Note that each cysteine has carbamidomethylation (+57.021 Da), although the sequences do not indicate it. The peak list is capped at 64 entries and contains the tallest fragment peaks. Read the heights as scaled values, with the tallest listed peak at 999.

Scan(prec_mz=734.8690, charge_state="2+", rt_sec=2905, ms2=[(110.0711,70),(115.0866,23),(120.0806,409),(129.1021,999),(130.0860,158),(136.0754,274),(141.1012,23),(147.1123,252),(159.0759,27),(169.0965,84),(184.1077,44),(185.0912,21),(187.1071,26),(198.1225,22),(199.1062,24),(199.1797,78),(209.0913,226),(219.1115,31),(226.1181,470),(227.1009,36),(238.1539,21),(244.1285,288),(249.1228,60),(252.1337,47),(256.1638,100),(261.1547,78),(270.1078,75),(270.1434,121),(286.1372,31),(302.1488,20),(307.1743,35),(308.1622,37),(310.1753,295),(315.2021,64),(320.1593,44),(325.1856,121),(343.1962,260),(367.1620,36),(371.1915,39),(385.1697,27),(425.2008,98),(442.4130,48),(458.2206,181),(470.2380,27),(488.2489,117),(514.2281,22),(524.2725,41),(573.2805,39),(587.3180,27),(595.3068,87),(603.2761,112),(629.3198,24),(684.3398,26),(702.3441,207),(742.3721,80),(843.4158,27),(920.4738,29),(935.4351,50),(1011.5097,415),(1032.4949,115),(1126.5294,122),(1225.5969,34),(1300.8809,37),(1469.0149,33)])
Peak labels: 147.11: y1 +K, 310.18: y2 +Y, 425.20: y3 +D, 524.27: y4 +V, 595.31: y5 +A, 742.37: y6 +F, 843.42: y7 +T, 1011.51: y9 +PA, 1126.53: y10 +D, 1225.60: y11 +V, 244.13: b2 +DK, 343.20: b3 +V, 458.22: b4 +D, 129.10: y1-H2O, 130.09: y1-NH3, 226.12: b2-H2O, 227.10: b2-NH3, 325.19: b3-H2O, 315.20: a3, 141.10: PA-CO internal, 169.10: PA internal, 219.11: FA internal, 249.12: TF internal, 252.13: PAT-H2O internal, 270.14: PAT internal, 286.14: AVD internal, 302.15: ATF-H2O internal, 320.16: ATF internal, 385.17: DPAT internal, 488.25: PATFA internal, 587.32: PATFAV internal, 120.08: immonium F, 136.08: immonium Y
First choice: DKVDPATFAVDYK
Posterior probability: 0.99
Elemental formula: C67H101N15O22 | Calculated mass: 1467.7246 Da | Bond coverage: 10 of 12 | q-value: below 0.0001 | Neutral mass: 1467.723 Da | Order taken from the database: D1-K2, P5-A6

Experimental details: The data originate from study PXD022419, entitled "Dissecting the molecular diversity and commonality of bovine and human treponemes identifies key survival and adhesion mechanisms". Experimental condition: material: cell pellet. Digested with trypsin. The experiment used Q Exactive as its mass spectrometer.